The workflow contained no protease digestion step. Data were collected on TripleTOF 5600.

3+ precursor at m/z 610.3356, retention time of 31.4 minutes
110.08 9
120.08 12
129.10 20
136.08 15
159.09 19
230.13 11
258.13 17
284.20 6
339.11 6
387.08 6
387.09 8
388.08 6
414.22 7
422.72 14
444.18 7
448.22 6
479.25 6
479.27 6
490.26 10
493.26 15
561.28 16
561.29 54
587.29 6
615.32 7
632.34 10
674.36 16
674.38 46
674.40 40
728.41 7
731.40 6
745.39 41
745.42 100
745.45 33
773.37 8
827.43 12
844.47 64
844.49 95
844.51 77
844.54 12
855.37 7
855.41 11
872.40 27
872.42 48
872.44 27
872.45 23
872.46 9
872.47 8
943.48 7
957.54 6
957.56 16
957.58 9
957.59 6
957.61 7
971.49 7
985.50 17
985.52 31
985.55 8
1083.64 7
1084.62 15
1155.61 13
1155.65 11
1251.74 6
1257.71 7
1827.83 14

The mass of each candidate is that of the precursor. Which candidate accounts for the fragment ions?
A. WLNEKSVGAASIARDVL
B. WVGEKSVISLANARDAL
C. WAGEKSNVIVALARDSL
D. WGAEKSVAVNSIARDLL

The answer is C.

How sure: firm, 99%
What each peak is: 745.42 is y7, 844.49 is y8, 561.29 is y5, 872.42 is b8, 674.38 is y6, 985.52 is b9, 159.09 is Imm-W, 258.13 is b2, 493.26 is b9^2+, 1155.61 is b11, 827.43 is y8-NH3, 855.41 is b8-NH3, 230.13 is a2, 490.26 is y4, 957.58 is y9, 773.37 is b7, 728.41 is y7-NH3, 444.18 is b4, 1257.71 is y12, 284.20 is int(IVA)